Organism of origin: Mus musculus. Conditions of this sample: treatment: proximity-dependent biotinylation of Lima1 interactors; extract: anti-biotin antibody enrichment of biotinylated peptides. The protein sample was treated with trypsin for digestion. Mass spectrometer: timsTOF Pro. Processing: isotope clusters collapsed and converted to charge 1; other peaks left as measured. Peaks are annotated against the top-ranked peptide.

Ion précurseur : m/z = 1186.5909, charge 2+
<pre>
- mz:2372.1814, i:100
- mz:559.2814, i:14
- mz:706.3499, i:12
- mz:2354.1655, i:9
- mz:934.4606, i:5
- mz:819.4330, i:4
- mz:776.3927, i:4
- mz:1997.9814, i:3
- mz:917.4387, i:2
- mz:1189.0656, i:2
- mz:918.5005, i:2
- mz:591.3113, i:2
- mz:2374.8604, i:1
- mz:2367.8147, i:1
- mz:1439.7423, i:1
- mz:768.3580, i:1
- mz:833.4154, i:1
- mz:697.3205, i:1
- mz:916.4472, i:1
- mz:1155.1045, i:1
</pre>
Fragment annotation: [(2372.1814, "parent"), (559.2814, "y5"), (706.3499, "y6"), (934.4606, "b9"), (819.4330, "y7"), (776.3927, "b7"), (917.4387, "b9-NH3"), (918.5005, "y8"), (591.3113, "b5"), (833.4154, "b8"), (916.4472, "b9-H2O")]
Top hit: LQSYVNAGTPM(+15.99)YLVIFPEGTR - high, 90%
Formula: C108H166N26O32S
Calculated mass: 2371.1882 Da
Precursor mass error: -8.8 ppm
Matched intensity: 87%
Source protein: 1-acyl-sn-glycerol-3-phosphate acyltransferase epsilon (Agpat5, Q9D1E8)
Species: Mus musculus
Measured neutral mass: 2371.167 Da